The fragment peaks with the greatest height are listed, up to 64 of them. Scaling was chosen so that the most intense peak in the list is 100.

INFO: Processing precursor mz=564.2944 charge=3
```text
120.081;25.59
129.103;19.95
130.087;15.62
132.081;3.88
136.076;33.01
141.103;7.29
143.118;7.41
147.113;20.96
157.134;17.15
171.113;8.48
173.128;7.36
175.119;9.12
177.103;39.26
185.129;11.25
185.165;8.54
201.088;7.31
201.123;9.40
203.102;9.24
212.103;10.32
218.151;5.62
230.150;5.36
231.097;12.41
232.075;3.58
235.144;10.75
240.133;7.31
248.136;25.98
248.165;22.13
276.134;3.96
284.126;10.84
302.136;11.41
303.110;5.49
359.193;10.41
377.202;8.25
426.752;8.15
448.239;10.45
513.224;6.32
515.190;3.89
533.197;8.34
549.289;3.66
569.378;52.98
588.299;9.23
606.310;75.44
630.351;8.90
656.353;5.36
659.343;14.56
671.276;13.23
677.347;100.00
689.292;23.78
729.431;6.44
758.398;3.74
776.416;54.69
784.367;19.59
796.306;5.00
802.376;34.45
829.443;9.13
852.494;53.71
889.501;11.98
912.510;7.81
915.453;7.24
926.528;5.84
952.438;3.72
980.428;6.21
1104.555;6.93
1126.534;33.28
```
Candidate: TEAC[Carbamidomethyl]AVGLLVAGTAETK [99%]
Modifications: carbamidomethylation on C4
Molecular formula: C71H123N19O26S
Matched intensity: 54%
Backbone bonds with an ion: 12 of 16
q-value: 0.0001
Protein match: Translation machinery-associated protein 20 (BJF96_g7584, A0A2J8BWI0)
Position in protein: 153-169
Peaks accounted for: y1 = 147.113; y3 = 377.202; y4 = 448.239; y5 = 549.289; y6 = 606.310; y7 = 677.347; y8 = 776.416; y9 = 889.501; b2 = 231.097; b3 = 302.136; b5 = 533.197; b7 = 689.292; b8 = 802.376; b9 = 915.453; y1-18 = 129.103; y1-17 = 130.087; y2-18 = 230.150; y3-18 = 359.193; y6-18 = 588.299; y7-18 = 659.343; y8-18 = 758.398; b3-18 = 284.126; b5-18 = 515.190; b7-18 = 671.276; b8-18 = 784.367; a2 = 203.102; int. AV-28 = 143.118; int. AV = 171.113; int. EA = 201.088; int. AC[Carbamidomethyl] = 232.075; int. AC[Carbamidomethyl]A = 303.110

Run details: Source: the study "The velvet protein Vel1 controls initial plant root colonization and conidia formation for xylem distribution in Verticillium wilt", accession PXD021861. Organism of origin: Verticillium dahliae JR2. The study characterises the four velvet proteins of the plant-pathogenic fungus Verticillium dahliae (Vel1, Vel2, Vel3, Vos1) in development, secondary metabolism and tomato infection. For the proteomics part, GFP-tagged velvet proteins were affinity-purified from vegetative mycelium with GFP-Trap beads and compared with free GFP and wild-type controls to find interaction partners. The sample: strain: JR2; material: mycelium; medium: potato dextrose medium; time: 72 h growth; extract: GFP-Trap affinity pull-down. For digestion, trypsin was used. These spectra were measured on Q Exactive HF. Fragment m/z values are singly charged equivalents where a charge could be assigned, and as recorded otherwise.